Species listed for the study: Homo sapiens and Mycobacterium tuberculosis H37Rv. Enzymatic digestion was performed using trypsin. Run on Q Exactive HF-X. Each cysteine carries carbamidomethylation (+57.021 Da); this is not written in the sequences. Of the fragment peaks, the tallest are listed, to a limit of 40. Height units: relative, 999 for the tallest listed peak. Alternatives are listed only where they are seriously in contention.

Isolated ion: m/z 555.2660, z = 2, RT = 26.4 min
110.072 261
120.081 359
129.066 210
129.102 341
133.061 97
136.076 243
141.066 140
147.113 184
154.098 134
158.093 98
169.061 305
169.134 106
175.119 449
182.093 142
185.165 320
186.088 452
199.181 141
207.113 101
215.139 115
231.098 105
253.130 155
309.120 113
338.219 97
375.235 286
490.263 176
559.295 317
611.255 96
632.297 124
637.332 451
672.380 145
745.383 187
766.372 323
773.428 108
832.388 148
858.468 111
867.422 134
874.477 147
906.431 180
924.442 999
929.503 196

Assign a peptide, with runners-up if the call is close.
GQGTEFDSLR - 0.99

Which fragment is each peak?
924.442: y8, 186.088: b2, 637.332: y5, 175.119: y1, 120.081: imm(F), 766.372: y6, 169.061: b2-NH3, 375.235: y3, 906.431: y8-H2O, 490.263: y4, 867.422: y7, 231.098: int. TE, 158.093: a2

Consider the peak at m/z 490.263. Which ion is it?
The annotation at m/z 490.263 is y4, which stands for the last 4 residues (DSLR), charge 1+.

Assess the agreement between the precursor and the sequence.
By calculation the m/z is 555.2647, which means an error of +2.3 ppm.

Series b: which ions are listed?
b2.